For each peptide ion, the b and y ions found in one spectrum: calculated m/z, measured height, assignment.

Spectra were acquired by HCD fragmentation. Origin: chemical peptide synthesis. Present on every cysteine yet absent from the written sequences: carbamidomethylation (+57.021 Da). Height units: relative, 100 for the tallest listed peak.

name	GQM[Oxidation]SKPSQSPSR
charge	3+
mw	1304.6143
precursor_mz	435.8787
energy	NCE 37
M/Z	Int.	assignment
175.119	16	y1
180.106	8	y3++
186.087	18	b2
262.151	7	y2
333.123	2	b3
359.204	37	y3
379.693	11	y7++
443.741	5	y8++
446.236	37	y4
487.257	2	y9++
560.774	3	y10++
574.294	12	y5
645.302	1	b6
661.326	24	y6
758.379	100	y7
886.474	3	y8
973.506	4	y9
$$$$

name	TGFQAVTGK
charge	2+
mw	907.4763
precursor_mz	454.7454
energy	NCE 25
M/Z	Int.	assignment
147.113	5	y1
159.076	47	b2
204.134	22	y2
302.177	5	y6++
305.182	48	y3
306.145	26	b3
375.711	72	y7++
404.222	6	y8++
404.250	26	y4
434.203	13	b4
475.287	91	y5
505.241	11	b5
603.346	100	y6
604.309	5	b6
705.357	2	b7
750.414	64	y7
762.378	1	b8
807.436	49	y8
$$$$

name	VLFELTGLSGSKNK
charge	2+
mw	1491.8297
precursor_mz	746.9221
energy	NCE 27
M/Z	Int.	assignment
147.113	5	y1
213.160	32	b2
261.156	12	y2
360.228	12	b3
389.251	4	y3
476.283	4	y4
489.271	24	b4
502.790	6	y10++
533.304	11	y5
567.312	11	y11++
602.355	9	b5
620.336	24	y6
640.846	100	y12++
697.388	25	y13++
703.403	6	b6
733.420	11	y7
760.424	6	b7
790.442	46	y8
873.508	6	b8
891.489	68	y9
960.540	1	b9
1004.573	35	y10
1133.616	23	y11
1280.684	34	y12
1346.731	3	b13
$$$$

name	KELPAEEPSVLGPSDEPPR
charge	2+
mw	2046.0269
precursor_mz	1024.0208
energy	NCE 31
M/Z	Int.	assignment
175.119	3	y1
258.145	5	b2
369.224	68	y3
371.229	82	b3
498.267	61	y4
668.361	23	b6
797.404	57	b7
838.910	41	y16++
839.912	21	b16++
854.400	46	y8
895.452	31	y17++
967.484	38	y9
1153.585	4	y11
1193.641	13	b11
1250.638	100	y12
1379.680	22	y13
1508.723	7	y14
1676.813	17	y16
1678.817	18	b16
$$$$